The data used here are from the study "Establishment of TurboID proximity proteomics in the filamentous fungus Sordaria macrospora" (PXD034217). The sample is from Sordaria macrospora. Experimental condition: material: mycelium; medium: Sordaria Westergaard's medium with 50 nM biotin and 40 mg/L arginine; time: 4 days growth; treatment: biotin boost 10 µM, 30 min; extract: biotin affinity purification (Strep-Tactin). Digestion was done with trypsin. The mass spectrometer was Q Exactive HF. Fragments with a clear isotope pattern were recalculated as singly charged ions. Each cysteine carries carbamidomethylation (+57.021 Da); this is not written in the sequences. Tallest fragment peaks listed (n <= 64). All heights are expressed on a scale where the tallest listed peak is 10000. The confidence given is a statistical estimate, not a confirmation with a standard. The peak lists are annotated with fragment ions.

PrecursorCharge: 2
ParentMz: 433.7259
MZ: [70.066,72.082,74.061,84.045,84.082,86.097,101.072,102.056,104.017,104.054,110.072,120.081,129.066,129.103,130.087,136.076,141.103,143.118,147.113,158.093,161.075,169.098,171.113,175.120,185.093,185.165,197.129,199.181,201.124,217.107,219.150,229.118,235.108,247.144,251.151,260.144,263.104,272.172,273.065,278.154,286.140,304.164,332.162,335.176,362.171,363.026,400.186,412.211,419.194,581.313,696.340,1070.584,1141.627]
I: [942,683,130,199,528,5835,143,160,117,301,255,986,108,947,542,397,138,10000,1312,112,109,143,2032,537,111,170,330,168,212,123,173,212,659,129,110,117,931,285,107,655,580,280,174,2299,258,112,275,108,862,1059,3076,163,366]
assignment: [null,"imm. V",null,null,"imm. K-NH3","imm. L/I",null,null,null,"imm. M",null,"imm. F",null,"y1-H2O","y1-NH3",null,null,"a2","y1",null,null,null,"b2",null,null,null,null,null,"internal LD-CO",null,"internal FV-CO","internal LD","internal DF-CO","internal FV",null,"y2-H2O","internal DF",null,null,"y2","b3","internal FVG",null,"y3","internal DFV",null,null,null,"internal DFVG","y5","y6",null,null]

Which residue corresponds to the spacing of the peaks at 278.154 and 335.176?
The spacing comes out at 57.022. That corresponds to glycine (G), residue mass 57.021.

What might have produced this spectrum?
GLDFVGMK [95%]